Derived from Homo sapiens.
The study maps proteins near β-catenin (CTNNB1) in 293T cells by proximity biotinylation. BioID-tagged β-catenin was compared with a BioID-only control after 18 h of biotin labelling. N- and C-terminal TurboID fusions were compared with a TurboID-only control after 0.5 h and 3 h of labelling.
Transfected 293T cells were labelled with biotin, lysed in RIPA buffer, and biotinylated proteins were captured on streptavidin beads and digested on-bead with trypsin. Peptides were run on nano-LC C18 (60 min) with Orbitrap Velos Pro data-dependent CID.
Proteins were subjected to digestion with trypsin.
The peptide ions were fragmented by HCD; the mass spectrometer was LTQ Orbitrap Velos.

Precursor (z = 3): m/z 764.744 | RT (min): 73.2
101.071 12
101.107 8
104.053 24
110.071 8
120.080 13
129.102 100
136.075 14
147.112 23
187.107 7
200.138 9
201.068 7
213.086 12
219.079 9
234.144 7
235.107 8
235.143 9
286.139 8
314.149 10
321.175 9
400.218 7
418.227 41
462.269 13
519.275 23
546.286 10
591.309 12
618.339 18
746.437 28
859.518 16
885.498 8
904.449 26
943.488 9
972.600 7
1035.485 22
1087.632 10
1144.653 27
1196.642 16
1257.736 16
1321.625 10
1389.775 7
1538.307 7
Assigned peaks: 101.071 imm. Q | 101.107 a1 | 104.053 imm. M | 129.102 y1-H2O | 136.075 imm. Y | 147.112 y1 | 200.138 b2 | 234.144 y2 | 235.107 AY internal | 286.139 LGD internal | 314.149 ANQ internal | 321.175 y3 | 400.218 y4-H2O | 418.227 y4 | 462.269 b4 | 519.275 y5 | 591.309 b5 | 618.339 y6 | 746.437 y7 | 859.518 y8 | 904.449 b8 | 972.600 y9 | 1035.485 b9 | 1087.632 y10 | 1144.653 y11 | 1257.736 y12
Likeliest peptide: KAYVEANQMLGDLIKVTPSSK (very high)
Modified residues: none; Matched intensity: 79%; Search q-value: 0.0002; Organism: Homo sapiens; Order not fixed by the main ion series: K1-A2, Y3-V4, A6-Q8